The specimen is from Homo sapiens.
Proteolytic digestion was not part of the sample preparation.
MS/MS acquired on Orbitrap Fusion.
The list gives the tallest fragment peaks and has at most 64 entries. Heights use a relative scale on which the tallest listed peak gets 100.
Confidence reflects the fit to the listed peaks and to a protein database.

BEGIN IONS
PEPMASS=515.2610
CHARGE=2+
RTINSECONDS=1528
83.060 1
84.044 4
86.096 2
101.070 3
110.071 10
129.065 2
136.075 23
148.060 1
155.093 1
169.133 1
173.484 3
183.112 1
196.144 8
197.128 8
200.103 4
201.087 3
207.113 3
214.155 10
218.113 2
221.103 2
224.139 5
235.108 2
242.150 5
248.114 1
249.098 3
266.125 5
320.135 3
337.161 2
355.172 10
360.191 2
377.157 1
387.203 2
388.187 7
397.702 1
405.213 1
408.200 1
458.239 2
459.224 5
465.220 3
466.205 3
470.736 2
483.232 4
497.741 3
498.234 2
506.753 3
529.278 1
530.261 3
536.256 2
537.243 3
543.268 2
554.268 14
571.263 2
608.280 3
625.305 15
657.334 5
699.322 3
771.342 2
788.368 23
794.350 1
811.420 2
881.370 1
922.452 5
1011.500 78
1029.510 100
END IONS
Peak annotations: {"Imm-Q-17": 84.044, "Imm-L/I": 86.096, "a1": 101.070, "Imm-H": 110.071, "Imm-Y": 136.075, "y2-18": 200.103, "y2-17": 201.087, "internal YA-28": 207.113, "a2": 214.155, "y2": 218.113, "b2-18": 224.139, "internal YA": 235.108, "b2": 242.150, "internal QH": 266.125, "y3-18": 337.161, "y3": 355.172, "b3-18": 387.203, "b3-17": 388.187, "b7-18^2": 397.702, "b3": 405.213, "internal AAQH": 408.200, "b4-18": 458.239, "b4-17": 459.224, "y4-18": 465.220, "y4-17": 466.205, "b8^2": 470.736, "y4": 483.232, "b5-18": 529.278, "b5-17": 530.261, "y5-17": 537.243, "y5": 554.268, "y6-17": 608.280, "y6": 625.305, "b6-18": 657.334, "y7-17": 771.342, "y7": 788.368, "b8-18": 922.452, "p": 1029.510}
Peptide call: QLYAAQHQA
Match confidence: secure
Mods: none; Calculated mass: 1028.5039 Da; Precursor error: +3.4 ppm; Share of listed intensity explained: 68%; From protein: Protein transport protein Sec31A (SEC31A, O94979); Protein positions: 924-932; Taxon: Homo sapiens; Precursor neutral mass: 1028.507 Da